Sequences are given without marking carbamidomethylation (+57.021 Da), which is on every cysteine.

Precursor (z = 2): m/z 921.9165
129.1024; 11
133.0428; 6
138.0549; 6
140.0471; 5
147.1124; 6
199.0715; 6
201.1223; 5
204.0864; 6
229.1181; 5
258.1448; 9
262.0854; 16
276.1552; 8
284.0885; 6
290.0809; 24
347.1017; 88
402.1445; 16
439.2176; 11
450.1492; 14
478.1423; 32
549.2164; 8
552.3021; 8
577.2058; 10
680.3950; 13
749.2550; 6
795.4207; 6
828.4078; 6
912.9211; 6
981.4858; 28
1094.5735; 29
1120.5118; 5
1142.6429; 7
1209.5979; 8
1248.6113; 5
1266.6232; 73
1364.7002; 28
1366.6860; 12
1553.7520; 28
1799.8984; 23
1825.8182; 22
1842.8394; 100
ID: CEGMVGDIGEDKLYEK
Match confidence: very high
PTMs: only the fixed ones; Elemental formula: C77H123N19O29S2; Bonds covered: 13 of 15; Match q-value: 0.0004; From protein: DUF3456 domain-containing protein (NEMVEDRAFT_v1g240423, A7RSQ2); Protein positions: 154-169; Organism: Nematostella vectensis; Residues whose order the peaks leave open: C1-E2, G9-E10
Peak identities:
y1-H2O: 129.1024
a1: 133.0428
y1: 147.1124
int. DI-CO: 201.1223
int. DI: 229.1181
y2-H2O: 258.1448
a2: 262.0854
y2: 276.1552
b2: 290.0809
b3: 347.1017
y3: 439.2176
a4: 450.1492
b4: 478.1423
a5: 549.2164
y4: 552.3021
b5: 577.2058
y5: 680.3950
b7: 749.2550
y6: 795.4207
y8: 981.4858
y9: 1094.5735
y10: 1209.5979
y11-H2O: 1248.6113
y11: 1266.6232
y14: 1553.7520

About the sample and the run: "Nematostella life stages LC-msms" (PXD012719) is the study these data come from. The material is from Nematostella vectensis. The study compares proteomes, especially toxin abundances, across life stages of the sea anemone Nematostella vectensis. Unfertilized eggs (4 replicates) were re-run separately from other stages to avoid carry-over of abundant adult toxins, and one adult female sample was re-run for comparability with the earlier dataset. Digestion protease: trypsin. The mass spectrometer was Q Exactive. Fragment m/z values are singly charged equivalents where a charge could be assigned, and as recorded otherwise.